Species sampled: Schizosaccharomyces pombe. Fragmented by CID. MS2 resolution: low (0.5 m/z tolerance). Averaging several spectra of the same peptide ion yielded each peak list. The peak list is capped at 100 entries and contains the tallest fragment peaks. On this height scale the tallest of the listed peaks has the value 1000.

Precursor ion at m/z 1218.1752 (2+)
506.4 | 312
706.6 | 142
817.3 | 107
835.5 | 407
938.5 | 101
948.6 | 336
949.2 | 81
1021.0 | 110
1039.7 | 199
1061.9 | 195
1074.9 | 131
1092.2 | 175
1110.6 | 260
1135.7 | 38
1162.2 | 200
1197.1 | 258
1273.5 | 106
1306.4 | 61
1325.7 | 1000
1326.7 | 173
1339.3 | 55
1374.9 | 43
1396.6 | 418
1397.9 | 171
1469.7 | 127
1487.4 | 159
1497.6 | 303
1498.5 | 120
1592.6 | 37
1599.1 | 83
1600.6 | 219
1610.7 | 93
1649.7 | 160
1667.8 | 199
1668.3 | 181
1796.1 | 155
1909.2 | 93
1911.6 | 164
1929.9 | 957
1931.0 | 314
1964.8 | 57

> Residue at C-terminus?
Lysine, written K.

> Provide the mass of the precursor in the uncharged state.
It comes to 2434.336 Da, via (m/z − 1.00728) × 2.

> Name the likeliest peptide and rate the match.
IASAALLQGLTAYTLIEEAYPVK
Est. probability: 0.99

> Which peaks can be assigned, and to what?
506.4 is y4, 706.6 is y6, 817.3 is y7-H2O, 835.5 is y7, 938.5 is b10, 948.6 is y8, 1039.7 is b11, 1110.6 is b12, 1273.5 is b13, 1325.7 is y11, 1326.7 is y11 M+1, 1374.9 is b14, 1396.6 is y12, 1469.7 is b15-H2O, 1497.6 is y13, 1498.5 is y13 M+1, 1610.7 is y14, 1667.8 is y15, 1796.1 is y16, 1909.2 is y17, 1929.9 is b19, 1931.0 is b19 M+1